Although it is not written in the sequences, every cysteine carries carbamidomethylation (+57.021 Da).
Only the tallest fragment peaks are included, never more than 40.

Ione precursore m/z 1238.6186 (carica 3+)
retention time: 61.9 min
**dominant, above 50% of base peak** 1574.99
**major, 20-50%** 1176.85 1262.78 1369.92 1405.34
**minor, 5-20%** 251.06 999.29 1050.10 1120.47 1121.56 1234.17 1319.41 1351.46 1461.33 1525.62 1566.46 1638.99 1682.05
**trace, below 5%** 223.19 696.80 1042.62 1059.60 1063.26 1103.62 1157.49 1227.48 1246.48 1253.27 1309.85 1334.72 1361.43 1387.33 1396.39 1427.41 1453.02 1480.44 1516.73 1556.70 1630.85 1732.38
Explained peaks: y9 at 1121.56; y12++ +GVD at 696.80; y18++ at 999.29; y19++ +Q at 1063.26; y20++ +N at 1120.47; y21++ +L at 1176.85; y22++ +D at 1234.17; y23++ +G at 1262.78; y24++ +I at 1319.41; y25++ +T at 1369.92; y26++ +A at 1405.34; y29++ +PEL at 1574.99; y32++ +VSE at 1732.38; b2 +SY at 251.06; y9-H2O at 1103.62; y26-H2O++ at 1396.39; b10-H2O at 1059.60; a2 at 223.19; a13 at 1334.72
Best match: SYVSEPELATIGDLNQPSSGYLGVDTRYQTLPSR
Est. probability: 90%
Other candidates: -
Modifications: none
Calculated monoisotopic mass: 3712.8220 Da
Error: +3.2 ppm
Share of listed intensity explained: 73%
Backbone bonds with an ion: 13 of 33
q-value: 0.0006
Observed mass: 3712.834 Da
Residues whose order the peaks leave open: S1-Y2, V3-E5, P6-L8, P17-L22, G23-D25, T26-R34

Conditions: Taxonomy: Pogona vitticeps. Proteins were digested with trypsin. The experiment used Orbitrap Fusion Lumos as its mass spectrometer. The fragment scans are low resolution (about ±0.5 m/z).